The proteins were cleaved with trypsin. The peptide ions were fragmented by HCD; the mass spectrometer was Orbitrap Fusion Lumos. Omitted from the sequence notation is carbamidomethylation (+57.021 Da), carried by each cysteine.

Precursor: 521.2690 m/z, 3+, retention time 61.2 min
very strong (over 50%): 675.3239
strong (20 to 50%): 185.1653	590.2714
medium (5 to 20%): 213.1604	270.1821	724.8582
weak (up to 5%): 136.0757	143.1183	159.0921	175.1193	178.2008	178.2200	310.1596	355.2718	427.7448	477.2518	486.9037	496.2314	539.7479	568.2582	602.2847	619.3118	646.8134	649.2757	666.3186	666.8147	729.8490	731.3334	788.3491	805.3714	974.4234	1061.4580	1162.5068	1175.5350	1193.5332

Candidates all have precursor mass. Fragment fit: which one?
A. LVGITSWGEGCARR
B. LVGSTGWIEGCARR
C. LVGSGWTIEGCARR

Answer A: LVGITSWGEGCARR. Counting the matched b and y ions gives 12 for A, 8 for B and 8 for C.

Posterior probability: 0.99
Annotated peaks: [(675.3239, "y12++"), (185.1653, "a2+"), (590.2714, "y10++"), (724.8582, "y13++"), (213.1604, "b2+"), (270.1821, "b3+"), (539.7479, "y9++"), (788.3491, "y7-NH3+"), (646.8134, "y11++"), (175.1193, "y1+"), (666.8147, "y12-NH3++"), (666.3186, "y12-H2O++"), (496.2314, "y8++"), (974.4234, "y8-NH3+"), (159.0921, "Imm-W"), (619.3118, "y5+"), (1061.4580, "y9-NH3+"), (731.3334, "y6-NH3+"), (310.1596, "y5++"), (1162.5068, "y10-NH3+"), (805.3714, "y7+"), (602.2847, "y5-NH3+")]